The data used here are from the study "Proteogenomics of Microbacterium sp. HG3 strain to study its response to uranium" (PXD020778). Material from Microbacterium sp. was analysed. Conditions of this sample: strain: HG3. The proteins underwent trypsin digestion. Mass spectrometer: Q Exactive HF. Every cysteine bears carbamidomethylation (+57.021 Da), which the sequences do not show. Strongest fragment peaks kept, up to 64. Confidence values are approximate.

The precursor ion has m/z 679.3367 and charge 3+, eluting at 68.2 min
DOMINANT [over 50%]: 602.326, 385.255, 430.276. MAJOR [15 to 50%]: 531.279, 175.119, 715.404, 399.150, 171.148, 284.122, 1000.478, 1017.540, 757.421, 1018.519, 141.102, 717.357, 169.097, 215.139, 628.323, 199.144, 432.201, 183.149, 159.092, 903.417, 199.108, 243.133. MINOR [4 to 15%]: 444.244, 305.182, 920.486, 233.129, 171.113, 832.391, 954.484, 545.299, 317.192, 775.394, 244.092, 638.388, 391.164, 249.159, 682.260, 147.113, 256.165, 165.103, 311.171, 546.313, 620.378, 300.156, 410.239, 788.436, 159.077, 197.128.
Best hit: VVGATPLPADDPADWPEGTK (99%)
Formula: C91H138N22O31; Calculated monoisotopic mass: 2034.9898 Da; Matched intensity: 35%; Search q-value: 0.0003; Stretches of unproven order: A4-L7, P8-D11, P16-E17, G18-T19
Labelled peaks: 147.113 = y1 | 159.092 = imm W | 171.148 = a2 | 199.144 = b2 | 256.165 = b3 | 284.122 = int(PAD) | 305.182 = y3 | 399.150 = int(PADD) | 410.239 = b5-H2O | 531.279 = y5 | 620.378 = b7-H2O | 638.388 = b7 | 717.357 = y6 | 832.391 = y7 | 903.417 = y8 | 1000.478 = y9 | 1018.519 = b11-H2O